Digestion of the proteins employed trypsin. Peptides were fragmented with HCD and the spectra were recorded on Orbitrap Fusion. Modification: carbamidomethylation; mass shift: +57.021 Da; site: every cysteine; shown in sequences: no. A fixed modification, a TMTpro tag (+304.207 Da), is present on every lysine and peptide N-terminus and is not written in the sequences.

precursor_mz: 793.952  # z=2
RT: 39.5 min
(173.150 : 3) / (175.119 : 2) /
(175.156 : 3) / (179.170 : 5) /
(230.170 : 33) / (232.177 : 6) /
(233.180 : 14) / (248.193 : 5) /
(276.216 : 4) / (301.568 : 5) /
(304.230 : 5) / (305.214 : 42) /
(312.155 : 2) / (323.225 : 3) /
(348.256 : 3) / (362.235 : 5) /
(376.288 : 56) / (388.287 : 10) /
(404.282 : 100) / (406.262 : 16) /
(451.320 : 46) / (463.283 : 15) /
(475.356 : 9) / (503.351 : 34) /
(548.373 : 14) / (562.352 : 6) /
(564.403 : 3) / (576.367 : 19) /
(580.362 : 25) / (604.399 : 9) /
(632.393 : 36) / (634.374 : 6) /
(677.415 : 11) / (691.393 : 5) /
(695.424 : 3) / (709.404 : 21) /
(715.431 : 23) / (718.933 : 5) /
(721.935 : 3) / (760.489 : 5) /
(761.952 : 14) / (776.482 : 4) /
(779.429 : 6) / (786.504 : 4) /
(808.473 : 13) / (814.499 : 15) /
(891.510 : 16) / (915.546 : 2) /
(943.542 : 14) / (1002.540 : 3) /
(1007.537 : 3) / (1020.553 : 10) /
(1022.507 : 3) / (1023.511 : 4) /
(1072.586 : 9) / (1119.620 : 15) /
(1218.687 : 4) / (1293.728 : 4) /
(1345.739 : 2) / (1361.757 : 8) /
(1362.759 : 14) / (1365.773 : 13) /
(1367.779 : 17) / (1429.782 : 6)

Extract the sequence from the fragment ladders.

Taking the precursor at m/z 793.952 with its charge of 2+, we get a neutral mass of 1585.889 Da.

y series, reading in from the C-terminus, initial value water plus a proton (19.018):
y1 451.320: +432.302 = K(+304.21)
y2 580.362: +129.042 = E
y3 709.404: +129.042 = E
y4 808.473: +99.069 = V
Spacing between the final y ion and MH+: 778.42 = a stretch that the mass alone does not identify

The b series goes from the N-terminus, and its starting value is a proton (1.007):
b1 404.282: +403.275 = V with the terminal +304.21
b2 503.351: +99.069 = V
b3 632.393: +129.042 = E
b4 779.429: +147.036 = M(+15.99)
b6 1007.537: +228.108 = a gap that could be D + L/I, or E + V, or M + P
What remains between the final b ion and the whole peptide (MH+, less water)? 561.35 = a gap that could be E + K(+304.21)

Matched to VVEM[Oxidation]VEEK, 1585.888 Da calc.

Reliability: high, 99%
Fragment ions: cleaved tag at 305.214 | a1+ at 376.288 | b1+ at 404.282 | y1+ at 451.320 | a2+ at 475.356 | b2+ at 503.351 | y2-H2O+ at 562.352 | y2+ at 580.362 | a3+ at 604.399 | b3+ at 632.393 | y3-H2O+ at 691.393 | y3+ at 709.404 | b4-CH4SO+ at 715.431 | parent-CH4SO++ at 761.952 | b4+ at 779.429 | y4+ at 808.473 | b5-CH4SO+ at 814.499 | y5-CH4SO+ at 891.510 | b6-CH4SO+ at 943.542 | b6+ at 1007.537 | y6-CH4SO+ at 1020.553 | b7-CH4SO+ at 1072.586 | y7-CH4SO+ at 1119.620